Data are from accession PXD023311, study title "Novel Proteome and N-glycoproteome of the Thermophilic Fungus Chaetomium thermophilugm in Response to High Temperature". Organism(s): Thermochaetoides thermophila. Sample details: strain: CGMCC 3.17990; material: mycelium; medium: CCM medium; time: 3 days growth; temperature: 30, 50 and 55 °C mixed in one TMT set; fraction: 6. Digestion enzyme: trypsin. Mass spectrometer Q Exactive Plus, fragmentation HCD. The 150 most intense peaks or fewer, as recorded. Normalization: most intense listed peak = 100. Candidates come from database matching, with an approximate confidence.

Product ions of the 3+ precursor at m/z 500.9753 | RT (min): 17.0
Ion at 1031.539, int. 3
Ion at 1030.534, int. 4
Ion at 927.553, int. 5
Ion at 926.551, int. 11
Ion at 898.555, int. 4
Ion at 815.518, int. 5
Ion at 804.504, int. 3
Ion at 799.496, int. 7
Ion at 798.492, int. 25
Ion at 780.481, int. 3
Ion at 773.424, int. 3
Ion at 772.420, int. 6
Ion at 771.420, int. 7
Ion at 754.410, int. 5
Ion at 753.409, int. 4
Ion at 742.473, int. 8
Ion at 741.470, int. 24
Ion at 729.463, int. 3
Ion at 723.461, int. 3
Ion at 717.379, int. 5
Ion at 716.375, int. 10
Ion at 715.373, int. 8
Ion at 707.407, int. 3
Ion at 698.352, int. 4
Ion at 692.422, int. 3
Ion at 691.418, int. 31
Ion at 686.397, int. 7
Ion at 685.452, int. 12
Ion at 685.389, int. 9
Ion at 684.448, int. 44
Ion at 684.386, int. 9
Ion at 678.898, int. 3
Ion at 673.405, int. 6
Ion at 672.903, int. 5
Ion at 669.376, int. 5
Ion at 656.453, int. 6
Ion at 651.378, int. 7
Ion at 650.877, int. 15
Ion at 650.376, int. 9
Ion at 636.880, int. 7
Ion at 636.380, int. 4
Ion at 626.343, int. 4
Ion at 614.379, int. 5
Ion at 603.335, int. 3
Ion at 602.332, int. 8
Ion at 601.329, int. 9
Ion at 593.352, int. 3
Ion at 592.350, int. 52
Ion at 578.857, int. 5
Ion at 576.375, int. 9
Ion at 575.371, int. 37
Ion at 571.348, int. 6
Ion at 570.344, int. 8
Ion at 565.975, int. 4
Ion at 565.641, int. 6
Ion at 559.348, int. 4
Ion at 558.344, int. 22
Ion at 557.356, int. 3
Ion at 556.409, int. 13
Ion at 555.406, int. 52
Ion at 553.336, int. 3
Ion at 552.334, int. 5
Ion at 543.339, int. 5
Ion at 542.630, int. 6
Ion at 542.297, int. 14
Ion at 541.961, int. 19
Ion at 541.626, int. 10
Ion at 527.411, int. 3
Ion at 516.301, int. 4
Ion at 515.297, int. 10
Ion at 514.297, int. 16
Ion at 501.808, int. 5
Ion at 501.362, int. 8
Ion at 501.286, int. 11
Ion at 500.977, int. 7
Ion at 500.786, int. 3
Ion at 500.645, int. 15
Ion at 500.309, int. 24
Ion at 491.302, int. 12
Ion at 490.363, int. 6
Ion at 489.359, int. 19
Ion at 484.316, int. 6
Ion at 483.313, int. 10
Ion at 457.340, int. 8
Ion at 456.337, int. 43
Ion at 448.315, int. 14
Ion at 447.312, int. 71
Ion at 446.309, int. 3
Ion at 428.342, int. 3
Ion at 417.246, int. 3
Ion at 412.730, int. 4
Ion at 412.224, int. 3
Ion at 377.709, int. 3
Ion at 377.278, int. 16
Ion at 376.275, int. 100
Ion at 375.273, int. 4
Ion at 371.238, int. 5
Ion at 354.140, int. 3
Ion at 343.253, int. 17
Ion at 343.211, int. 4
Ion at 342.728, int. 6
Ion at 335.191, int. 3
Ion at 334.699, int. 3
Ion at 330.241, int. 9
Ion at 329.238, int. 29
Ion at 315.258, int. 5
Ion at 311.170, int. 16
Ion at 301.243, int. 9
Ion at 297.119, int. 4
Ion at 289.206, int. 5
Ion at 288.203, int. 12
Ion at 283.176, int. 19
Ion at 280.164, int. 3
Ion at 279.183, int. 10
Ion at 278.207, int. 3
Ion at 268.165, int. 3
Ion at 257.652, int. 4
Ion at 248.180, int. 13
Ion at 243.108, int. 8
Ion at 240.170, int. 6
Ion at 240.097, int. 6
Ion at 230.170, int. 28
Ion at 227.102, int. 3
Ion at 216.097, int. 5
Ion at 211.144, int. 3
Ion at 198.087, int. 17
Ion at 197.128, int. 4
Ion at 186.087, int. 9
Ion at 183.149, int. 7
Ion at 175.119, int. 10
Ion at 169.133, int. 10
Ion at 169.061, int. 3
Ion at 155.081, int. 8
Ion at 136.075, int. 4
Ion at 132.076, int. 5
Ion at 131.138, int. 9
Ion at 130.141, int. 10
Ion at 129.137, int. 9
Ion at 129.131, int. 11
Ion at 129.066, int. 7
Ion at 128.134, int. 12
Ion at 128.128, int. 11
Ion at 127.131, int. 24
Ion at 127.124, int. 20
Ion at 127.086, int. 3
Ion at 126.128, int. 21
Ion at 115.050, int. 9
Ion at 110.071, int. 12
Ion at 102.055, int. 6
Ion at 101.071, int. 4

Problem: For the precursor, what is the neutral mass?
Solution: 1499.904 Da, i.e. (m/z − 1.00728) × 3.

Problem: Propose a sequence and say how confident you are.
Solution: [+229.1629]-IIVEGGQQAK[+229.1629] [0.99]

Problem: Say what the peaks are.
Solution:
  101.071 immonium Q
  102.055 immonium E
  115.050 internal GG
  126.128 reporter ion
  127.124 reporter ion
  127.131 reporter ion
  128.128 reporter ion
  128.134 reporter ion
  129.131 reporter ion
  129.137 reporter ion
  130.141 reporter ion
  131.138 reporter ion
  186.087 internal GQ
  230.170 intact tag
  243.108 internal GGQ
  315.258 a1
  343.253 b1
  376.275 y1
  377.278 y1+i
  428.342 a2
  447.312 y2
  448.315 y2+i
  456.337 b2
  457.340 b2+i
  500.977 p^3
  527.411 a3
  555.406 b3
  556.409 b3+i
  557.356 y3-H2O
  558.344 y3-NH3
  559.348 y3-NH3+i
  575.371 y3
  576.375 y3+i
  656.453 a4
  684.448 b4
  685.452 b4+i
  723.461 b5-H2O
  741.470 b5
  742.473 b5+i
  780.481 b6-H2O
  798.492 b6
  799.496 b6+i
  898.555 a7
  926.551 b7
  927.553 b7+i
Probable second peptide in the scan: [+229.1629]-VPGSNSPVTNVNSPEIR (4+, m/z 499.77): y1 175.119, y2 288.203, y3 417.246, b3 483.313, y4 514.297, b4 570.344, y5 601.329, b5 684.386, y6 715.373, b6 771.420